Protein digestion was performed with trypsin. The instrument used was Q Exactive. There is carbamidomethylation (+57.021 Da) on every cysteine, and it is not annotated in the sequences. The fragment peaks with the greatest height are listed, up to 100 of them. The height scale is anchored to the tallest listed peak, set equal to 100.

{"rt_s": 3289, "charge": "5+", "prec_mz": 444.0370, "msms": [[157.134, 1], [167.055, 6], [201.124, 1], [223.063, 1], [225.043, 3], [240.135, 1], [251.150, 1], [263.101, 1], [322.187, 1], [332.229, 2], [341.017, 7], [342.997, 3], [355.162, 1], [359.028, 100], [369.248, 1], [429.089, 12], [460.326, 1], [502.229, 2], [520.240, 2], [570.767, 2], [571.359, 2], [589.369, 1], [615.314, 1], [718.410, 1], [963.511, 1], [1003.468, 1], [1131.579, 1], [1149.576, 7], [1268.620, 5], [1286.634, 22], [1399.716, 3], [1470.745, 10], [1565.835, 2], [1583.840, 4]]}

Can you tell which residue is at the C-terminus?
It is lysine (K).

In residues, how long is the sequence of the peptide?
21 residues in total.

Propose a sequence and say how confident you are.
FDLGSLLALHGEGSTEEKGKK
Match confidence: 99%

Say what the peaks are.
263.101: b_2
322.187: ALH internal
332.229: y_3
460.326: y_4
502.229: b_5-H2O
520.240: b_5
571.359: y_5-H2O
589.369: y_5
615.314: b_6-H2O
718.410: y_6
963.511: y_9
1149.576: y_11
1268.620: y_12-H2O
1286.634: y_12
1399.716: y_13
1470.745: y_14
1565.835: y_15-H2O
1583.840: y_15

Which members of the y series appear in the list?
y3, y4, y5, y6, y9, y11, y12, y13, y14 and y15.

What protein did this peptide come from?
Small ribosomal subunit protein eS1 (RPS1, P40910), residues 223 to 243.